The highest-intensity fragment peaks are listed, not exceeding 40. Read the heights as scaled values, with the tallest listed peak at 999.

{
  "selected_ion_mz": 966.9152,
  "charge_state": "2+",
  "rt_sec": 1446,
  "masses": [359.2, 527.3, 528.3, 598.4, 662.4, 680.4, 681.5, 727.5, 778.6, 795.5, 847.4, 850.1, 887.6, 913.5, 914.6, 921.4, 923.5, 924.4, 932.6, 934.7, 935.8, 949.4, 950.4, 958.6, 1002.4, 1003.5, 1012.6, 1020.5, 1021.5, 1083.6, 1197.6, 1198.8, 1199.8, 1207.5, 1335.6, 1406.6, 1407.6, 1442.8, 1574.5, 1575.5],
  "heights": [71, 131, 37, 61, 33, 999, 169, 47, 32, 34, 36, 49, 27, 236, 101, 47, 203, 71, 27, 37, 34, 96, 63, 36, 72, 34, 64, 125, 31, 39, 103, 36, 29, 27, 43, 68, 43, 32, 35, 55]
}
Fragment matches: 359.2 = y3 | 527.3 = y5 | 528.3 = y5 isotope | 598.4 = y6 | 727.5 = y7 | 850.1 = y17 2+ | 913.5 = y9 | 914.6 = y9 isotope | 921.4 = b9 | 1002.4 = b10-H2O | 1012.6 = y10 | 1020.5 = b10 | 1021.5 = b10 isotope | 1083.6 = y11 | 1197.6 = y13 | 1335.6 = b13 | 1406.6 = b14 | 1407.6 = b14 isotope
Assignment: M[Oxidation]SQEDEGGAVGEEAPAPSR
Match probability: 90%
Mods: oxidation on M1
Calculated monoisotopic mass: 1931.8167 Da
Precursor mass error: -0.4 ppm
Cleavages seen: 9 of 18
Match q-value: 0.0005
Residues whose order the peaks leave open: M1-S2, Q3-E6, G11-E12, P15-A16, P17-R19

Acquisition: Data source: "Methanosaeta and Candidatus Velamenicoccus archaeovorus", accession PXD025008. Conditions of this sample: run type: fraction series; organism: Methanosaeta and Candidatus Velamenicoccus archaeovorus (enrichment culture); material: cells; medium: methanogenic medium with limonene as carbon source; fraction: gel slice 02. Protease used: trypsin. Mass spectrometer LTQ Orbitrap Velos, fragmentation CID. The fragment scans are low resolution (about ±0.5 m/z).